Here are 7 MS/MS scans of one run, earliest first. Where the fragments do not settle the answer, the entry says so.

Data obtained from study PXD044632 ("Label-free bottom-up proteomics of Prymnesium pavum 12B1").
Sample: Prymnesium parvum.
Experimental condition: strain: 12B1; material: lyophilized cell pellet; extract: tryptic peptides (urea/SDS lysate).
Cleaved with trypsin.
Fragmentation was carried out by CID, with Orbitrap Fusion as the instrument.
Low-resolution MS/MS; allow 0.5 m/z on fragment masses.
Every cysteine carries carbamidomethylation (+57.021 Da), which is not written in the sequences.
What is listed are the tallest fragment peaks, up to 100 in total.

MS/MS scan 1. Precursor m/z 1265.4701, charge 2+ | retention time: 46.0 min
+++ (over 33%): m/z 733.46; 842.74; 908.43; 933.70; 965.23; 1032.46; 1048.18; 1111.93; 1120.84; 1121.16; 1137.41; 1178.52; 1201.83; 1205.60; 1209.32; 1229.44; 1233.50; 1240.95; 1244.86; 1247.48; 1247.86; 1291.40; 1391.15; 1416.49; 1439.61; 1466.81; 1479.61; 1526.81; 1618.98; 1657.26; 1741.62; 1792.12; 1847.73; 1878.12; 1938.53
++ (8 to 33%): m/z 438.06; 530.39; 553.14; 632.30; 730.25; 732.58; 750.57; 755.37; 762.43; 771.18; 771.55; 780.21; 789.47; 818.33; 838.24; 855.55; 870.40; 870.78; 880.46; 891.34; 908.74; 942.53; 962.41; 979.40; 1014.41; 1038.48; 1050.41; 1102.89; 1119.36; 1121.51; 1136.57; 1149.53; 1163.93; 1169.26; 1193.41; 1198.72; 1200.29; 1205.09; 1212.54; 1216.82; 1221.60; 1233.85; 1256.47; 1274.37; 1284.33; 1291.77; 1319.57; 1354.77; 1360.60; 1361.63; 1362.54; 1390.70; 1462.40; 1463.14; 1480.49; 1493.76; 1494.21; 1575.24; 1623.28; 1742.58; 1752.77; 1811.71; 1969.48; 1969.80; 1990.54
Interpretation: ECPSSCGLCSTVCQDHEESCK
Estimated confidence: 90%
Precursor mass error: -3.1 ppm; From protein: ShKT domain-containing protein (AB1Y20_021175, A0AB34JKS4)
Ions assigned: 1121.16 = y19^2+, 1291.40 = y10, 1032.46 = y8, 1741.62 = b15, 1479.61 = y12, 789.47 = y6, 1742.58 = b15 isotope, 891.34 = b8, 1969.80 = y16, 1014.41 = y8-H2O, 1752.77 = y14, 1256.47 = precursor-H2O^2+

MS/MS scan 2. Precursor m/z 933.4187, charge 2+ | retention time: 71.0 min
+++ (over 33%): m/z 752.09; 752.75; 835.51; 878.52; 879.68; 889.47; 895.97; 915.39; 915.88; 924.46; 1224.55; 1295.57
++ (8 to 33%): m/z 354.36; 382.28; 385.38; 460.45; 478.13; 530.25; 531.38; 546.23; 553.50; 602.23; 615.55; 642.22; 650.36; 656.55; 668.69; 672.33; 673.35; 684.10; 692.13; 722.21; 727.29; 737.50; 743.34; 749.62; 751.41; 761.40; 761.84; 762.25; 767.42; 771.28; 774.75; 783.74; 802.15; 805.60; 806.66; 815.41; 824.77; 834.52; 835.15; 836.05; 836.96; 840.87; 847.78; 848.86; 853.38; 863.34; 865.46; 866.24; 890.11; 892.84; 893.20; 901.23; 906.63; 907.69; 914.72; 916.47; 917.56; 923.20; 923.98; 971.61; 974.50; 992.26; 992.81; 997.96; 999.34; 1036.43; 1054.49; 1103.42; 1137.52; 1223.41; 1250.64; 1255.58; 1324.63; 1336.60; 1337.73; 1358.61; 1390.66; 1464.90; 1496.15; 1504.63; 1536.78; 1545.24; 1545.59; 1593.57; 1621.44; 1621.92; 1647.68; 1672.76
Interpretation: EAEGAIATMNGEELM[Oxidation]GAR
Estimated confidence: 90%
Precursor mass error: -3.6 ppm; From protein: RNA-binding protein 8A (AB1Y20_003921, A0AB34J820)
Ions assigned: 924.46 = precursor-H2O^2+, 1224.55 = y11, 1295.57 = y12, 878.52 = y8, 743.34 = b8, 642.22 = b7, 1536.78 = y15, 992.26 = y9, 1390.66 = y13-H2O, 1545.59 = b15-H2O

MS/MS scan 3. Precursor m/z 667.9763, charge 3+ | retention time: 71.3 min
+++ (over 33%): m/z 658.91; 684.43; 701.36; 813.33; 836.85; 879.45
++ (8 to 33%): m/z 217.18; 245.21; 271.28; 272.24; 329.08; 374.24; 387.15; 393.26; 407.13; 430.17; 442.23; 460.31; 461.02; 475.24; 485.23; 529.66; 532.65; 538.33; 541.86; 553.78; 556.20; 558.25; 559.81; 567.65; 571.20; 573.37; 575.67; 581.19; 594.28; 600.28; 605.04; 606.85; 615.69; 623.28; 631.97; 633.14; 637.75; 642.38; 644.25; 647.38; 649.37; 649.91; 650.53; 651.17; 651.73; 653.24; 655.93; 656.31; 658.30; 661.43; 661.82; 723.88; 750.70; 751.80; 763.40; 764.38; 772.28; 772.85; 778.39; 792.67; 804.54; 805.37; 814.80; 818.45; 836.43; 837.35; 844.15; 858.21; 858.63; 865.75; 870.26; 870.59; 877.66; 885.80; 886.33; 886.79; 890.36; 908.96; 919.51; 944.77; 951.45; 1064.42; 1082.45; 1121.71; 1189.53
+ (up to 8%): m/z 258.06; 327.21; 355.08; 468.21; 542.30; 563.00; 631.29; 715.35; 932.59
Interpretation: IMEESDKVGSIEQYAM[Oxidation]R
Estimated confidence: 99%
Precursor mass error: -5.6 ppm; From protein: T-complex protein 1 subunit epsilon (AB1Y20_000202, A0AB34K7T6)
Ions assigned: 879.45 = y15^2+, 813.33 = y6, 684.43 = y5, 556.20 = y4, 805.37 = b14^2+ or a7, 245.21 = b2, 217.18 = a2, 723.88 = b13^2+, 649.37 = y11^2+, 393.26 = y3, 374.24 = b3, 1189.53 = b11, 485.23 = b4-H2O, 750.70 = y13^2+, 932.59 = b8

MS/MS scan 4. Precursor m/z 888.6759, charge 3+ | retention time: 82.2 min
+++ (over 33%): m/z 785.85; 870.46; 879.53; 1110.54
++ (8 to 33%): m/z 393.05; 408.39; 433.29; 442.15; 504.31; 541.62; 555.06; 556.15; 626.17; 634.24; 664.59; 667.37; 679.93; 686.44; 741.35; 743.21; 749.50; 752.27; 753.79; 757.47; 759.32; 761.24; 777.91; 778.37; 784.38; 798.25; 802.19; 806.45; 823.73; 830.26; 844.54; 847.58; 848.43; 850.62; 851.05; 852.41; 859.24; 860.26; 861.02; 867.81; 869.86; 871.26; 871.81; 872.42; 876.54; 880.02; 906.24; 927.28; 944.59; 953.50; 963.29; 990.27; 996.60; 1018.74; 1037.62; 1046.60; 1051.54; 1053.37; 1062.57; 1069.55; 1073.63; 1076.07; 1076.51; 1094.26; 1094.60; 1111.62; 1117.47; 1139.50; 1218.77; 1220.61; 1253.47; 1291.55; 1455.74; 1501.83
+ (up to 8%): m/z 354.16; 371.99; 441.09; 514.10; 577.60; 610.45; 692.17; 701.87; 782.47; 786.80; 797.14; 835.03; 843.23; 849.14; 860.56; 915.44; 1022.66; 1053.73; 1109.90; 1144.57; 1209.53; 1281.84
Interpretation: ASPMGDM[Oxidation]AEGMPDCEGPTM[Oxidation]YDLEK
Estimated confidence: 75%
Also possible: ASPMGDM[Oxidation]AEGM[Oxidation]PDCEGPTMYDLEK (10%); ASPM[Oxidation]GDMAEGMPDCEGPTM[Oxidation]YDLEK (5%); ASPMGDMAEGM[Oxidation]PDCEGPTM[Oxidation]YDLEK (5%)
The peaks do not settle the modification site.
From protein: Uncharacterized protein (AB1Y20_000961, A0AB34KAM7)
Ions assigned (first sequence): 1110.54 = y19^2+, 785.85 = y13^2+, 879.53 = y15^2+, 1139.50 = y20^2+, 906.24 = b9, 679.93 = y11^2+, 1053.37 = y18^2+, 798.25 = b15^2+, 1094.26 = b11, 1253.47 = y22^2+, 504.31 = y4, 963.29 = b10, 667.37 = y5, 944.59 = y16^2+, 1069.55 = y9, 915.44 = y7

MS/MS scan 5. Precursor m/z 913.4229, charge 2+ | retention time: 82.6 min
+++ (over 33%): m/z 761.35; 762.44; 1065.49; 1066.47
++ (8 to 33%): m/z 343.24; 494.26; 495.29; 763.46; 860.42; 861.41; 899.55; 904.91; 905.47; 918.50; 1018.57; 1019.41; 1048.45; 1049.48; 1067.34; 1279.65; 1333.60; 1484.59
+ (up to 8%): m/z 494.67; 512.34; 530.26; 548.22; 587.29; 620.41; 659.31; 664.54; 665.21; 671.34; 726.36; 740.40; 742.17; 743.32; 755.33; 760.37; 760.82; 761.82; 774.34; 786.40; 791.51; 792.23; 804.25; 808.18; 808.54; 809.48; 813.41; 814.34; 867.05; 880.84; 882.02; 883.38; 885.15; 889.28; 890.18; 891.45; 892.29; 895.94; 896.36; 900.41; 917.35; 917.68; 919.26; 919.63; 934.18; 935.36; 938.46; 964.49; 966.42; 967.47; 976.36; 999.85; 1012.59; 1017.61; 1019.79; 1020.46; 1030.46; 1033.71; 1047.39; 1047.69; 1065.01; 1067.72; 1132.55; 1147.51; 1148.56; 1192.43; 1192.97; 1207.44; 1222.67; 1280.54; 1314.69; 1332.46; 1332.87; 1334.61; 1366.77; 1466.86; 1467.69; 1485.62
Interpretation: LMSESMETGVPAVSMTR
Estimated confidence: 99%
Precursor mass error: -5.9 ppm; From protein: AAA domain-containing protein (AB1Y20_020639, A0AB34JVR8)
Ions assigned: 761.35 = y7, 1065.49 = b10, 494.26 = y4, 1048.45 = b10-NH3, 1018.57 = y10, 1049.48 = b10-NH3 isotope, 860.42 = y8, 899.55 = y9-H2O, 891.45 = b8-H2O, 1047.39 = b10-H2O, 1147.51 = y11, 966.42 = b9, 1314.69 = b13-H2O, 530.26 = b5-H2O, 938.46 = a9, 548.22 = b5

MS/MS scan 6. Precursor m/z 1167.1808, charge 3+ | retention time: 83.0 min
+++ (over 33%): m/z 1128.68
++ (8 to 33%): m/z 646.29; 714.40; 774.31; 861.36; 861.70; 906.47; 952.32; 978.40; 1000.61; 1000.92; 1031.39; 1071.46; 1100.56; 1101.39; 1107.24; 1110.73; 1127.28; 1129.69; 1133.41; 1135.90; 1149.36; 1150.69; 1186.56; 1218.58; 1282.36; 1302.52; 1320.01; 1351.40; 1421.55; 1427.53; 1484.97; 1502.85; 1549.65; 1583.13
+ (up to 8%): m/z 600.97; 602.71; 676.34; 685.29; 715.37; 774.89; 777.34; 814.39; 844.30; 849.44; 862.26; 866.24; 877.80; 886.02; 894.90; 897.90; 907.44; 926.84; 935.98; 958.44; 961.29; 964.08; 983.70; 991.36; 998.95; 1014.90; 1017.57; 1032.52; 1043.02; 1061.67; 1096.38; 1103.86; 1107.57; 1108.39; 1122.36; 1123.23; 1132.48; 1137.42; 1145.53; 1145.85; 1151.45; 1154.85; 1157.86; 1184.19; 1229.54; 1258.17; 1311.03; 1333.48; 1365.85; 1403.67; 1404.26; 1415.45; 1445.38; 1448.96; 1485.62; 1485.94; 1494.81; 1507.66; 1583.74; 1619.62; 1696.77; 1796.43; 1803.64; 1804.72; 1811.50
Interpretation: M[Oxidation]GM[Oxidation]DLLREEDAQQFDGESDATPAVSKDPVSASA
Estimated confidence: 99%
Precursor mass error: -5.6 ppm
Ions assigned: 1128.68 = y12, 1421.55 = b12, 1583.13 = b29^2+, 1186.56 = b21^2+, 1135.90 = b20^2+, 861.36 = y9, 906.47 = b15^2+, 1320.01 = b24^2+, 1100.56 = b19^2+, 1549.65 = b13, 774.31 = y8, 1129.69 = y12 isotope, 1427.53 = b26^2+, 952.32 = b26^3+, 978.40 = b8, 646.29 = y7, 1484.97 = b27^2+, 1229.54 = y13, 849.44 = b7, 1043.02 = b18^2+, 1404.26 = y27^2+, 1107.57 = b9

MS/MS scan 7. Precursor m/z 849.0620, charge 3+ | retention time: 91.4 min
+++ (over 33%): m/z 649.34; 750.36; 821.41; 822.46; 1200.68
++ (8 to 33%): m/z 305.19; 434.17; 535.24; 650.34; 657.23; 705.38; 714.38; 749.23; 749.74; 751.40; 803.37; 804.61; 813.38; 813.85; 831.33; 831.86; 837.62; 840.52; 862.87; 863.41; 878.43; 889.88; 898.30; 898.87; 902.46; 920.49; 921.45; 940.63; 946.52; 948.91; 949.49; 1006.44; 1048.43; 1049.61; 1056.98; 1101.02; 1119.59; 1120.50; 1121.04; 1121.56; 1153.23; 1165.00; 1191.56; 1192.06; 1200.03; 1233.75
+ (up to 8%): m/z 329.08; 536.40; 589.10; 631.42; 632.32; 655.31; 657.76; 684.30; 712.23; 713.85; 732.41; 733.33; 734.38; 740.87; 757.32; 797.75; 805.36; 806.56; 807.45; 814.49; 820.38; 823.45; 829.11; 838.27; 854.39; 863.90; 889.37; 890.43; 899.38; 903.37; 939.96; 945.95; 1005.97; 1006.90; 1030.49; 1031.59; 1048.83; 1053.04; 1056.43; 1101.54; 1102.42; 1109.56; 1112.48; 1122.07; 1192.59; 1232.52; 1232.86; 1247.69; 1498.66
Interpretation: GHAETSEQMNDILAQVATNTESAK
Estimated confidence: 99%
Precursor mass error: -4.7 ppm; From protein: AP-1 complex subunit gamma (AB1Y20_000295, A0AB34K4Y2)
Ions assigned: 821.41 = y8, 750.36 = y7, 822.46 = y8 isotope, 649.34 = y6, 813.85 = b15^2+, 898.87 = b17^2+, 920.49 = y9, 751.40 = y7 isotope, 804.61 = b15-H2O^2+, 840.52 = b8, 803.37 = y8-H2O, 1121.04 = b21^2+, 1119.59 = y11, 535.24 = y5, 862.87 = b16^2+, 921.45 = y9 isotope, 1048.43 = y10, 749.23 = b14^2+, 1056.98 = b20^2+, 1165.00 = b22^2+, 305.19 = y3, 434.17 = y4, 948.91 = b18^2+, 650.34 = y6 isotope, 902.46 = y9-H2O, 1006.44 = b19^2+, 1120.50 = y11 isotope, 657.23 = b12^2+, 1200.03 = b23^2+, 733.33 = y7-NH3, 732.41 = y7-H2O, 713.85 = b13^2+, 632.32 = y6-NH3, 1101.54 = y11-H2O, 903.37 = y9-H2O isotope, 1102.42 = y11-H2O isotope, 536.40 = y5 isotope, 684.30 = a7, 939.96 = b18-H2O^2+, 734.38 = y7-NH3 isotope, 1031.59 = y10-NH3, 712.23 = b7, 1030.49 = y10-H2O, 631.42 = y6-H2O